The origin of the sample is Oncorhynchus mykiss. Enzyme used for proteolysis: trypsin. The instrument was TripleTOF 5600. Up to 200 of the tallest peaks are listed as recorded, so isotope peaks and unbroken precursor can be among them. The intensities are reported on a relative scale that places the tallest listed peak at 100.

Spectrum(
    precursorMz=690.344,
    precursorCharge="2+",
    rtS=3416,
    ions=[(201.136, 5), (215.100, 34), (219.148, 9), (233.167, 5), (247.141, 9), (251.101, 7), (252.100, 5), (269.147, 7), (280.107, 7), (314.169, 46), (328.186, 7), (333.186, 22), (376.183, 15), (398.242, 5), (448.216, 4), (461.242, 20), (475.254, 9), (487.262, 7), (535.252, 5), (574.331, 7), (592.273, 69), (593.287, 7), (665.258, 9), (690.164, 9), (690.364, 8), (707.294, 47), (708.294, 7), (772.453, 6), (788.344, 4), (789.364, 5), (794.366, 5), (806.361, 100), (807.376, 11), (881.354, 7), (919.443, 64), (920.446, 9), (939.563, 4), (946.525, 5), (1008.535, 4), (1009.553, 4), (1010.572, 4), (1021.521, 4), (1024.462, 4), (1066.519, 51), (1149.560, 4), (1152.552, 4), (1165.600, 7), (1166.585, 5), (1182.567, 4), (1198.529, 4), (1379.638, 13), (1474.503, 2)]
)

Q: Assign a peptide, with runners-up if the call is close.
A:
1. DVVFLVDGSDGTR: 0.99

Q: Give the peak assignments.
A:
806.361	y8+
592.273	y6+
919.443	y9+
1066.519	y10+
707.294	y7+
314.169	b3+
215.100	b2+
333.186	y3+
461.242	b4+
475.254	int FLVD
920.446	y9+ isotope
1165.600	y11+
328.186	int LVD
574.331	b5+
708.294	y7+ isotope
535.252	y5+
448.216	y4+
788.344	y8-H2O+

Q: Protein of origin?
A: Collagen alpha-3(VI) chain (GSONMT00070223001, A0A060VQZ6), residues 1556 to 1568 (shared; other genes: 9).

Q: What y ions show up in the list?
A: y3, y4, y5, y6, y7, y8, y9, y10 and y11.

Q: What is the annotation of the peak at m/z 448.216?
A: For m/z 448.216, the assignment is y4+: the last 4 residues (DGTR), charge 1+.